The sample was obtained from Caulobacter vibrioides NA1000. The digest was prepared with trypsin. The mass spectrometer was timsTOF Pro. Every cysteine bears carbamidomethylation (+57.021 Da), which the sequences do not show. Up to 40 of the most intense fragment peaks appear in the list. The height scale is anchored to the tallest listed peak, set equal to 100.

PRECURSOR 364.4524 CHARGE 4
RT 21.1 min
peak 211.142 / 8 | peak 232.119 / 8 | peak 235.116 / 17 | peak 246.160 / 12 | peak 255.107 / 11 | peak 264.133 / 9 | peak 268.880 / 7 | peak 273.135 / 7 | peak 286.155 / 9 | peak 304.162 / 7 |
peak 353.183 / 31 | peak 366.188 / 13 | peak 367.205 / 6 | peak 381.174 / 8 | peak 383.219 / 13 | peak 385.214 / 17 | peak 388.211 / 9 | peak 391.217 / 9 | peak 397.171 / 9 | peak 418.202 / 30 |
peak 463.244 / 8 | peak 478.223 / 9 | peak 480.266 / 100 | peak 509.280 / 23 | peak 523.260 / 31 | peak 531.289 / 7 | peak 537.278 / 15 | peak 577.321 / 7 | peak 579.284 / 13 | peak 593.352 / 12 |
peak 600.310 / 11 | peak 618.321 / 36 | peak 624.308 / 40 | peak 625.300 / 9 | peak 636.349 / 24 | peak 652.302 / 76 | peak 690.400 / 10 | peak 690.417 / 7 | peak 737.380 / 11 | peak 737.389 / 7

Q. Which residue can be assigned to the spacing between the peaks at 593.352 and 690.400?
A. With a residue mass of 97.053, proline (P) matches the gap of 97.048.

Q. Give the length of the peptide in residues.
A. Number of residues: 13.

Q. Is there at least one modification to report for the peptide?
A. No.

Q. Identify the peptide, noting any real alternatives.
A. LDRPPGEPLPHAR [0.99]

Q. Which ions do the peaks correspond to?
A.
246.160	y2
383.219	y3
480.266	y4
593.352	y5
690.400	y6
385.214	b3
636.349	b6
366.188	y3-NH3
463.244	y4-NH3
367.205	b3-H2O
381.174	int. PPGE

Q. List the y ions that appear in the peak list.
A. y2, y3, y4, y5 and y6.

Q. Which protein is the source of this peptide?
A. TetR-family transcriptional regulator (CCNA_00811, A0A0H3C7V1), residues 122 to 134.

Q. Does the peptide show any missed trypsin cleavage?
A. It has none.

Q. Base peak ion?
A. mz=480.266; ion=y4; description=the last 4 residues (PHAR), charge 1+